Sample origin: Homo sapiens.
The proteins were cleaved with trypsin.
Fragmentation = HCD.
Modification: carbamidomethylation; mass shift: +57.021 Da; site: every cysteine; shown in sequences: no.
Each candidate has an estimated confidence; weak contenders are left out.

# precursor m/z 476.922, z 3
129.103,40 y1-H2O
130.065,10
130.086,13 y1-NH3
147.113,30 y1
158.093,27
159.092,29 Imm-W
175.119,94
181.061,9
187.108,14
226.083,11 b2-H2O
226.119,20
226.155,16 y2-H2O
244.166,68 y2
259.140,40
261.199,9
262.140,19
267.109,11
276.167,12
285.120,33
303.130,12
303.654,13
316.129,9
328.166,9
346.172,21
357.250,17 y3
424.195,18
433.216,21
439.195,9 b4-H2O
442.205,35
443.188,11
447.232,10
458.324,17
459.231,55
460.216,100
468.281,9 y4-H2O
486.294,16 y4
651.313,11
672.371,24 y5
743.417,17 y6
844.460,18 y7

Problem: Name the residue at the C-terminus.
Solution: Lysine, K.

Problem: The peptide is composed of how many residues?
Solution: Its length is 12 residues.

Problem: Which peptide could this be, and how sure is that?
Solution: QDVNKTAWELPK
Estimated confidence: 99%
Also possible: n/a

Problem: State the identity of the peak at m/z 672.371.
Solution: The ion observed at m/z 672.371 is y5. It represents the last 5 residues (WELPK), charge 1+.

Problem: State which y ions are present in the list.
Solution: y1, y2, y3, y4, y5, y6 and y7.

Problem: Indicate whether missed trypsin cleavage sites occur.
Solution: Uncut after K5; total 1.

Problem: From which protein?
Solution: Mitogen-activated protein kinase 13 (MAPK13, O15264), residues 12 to 23.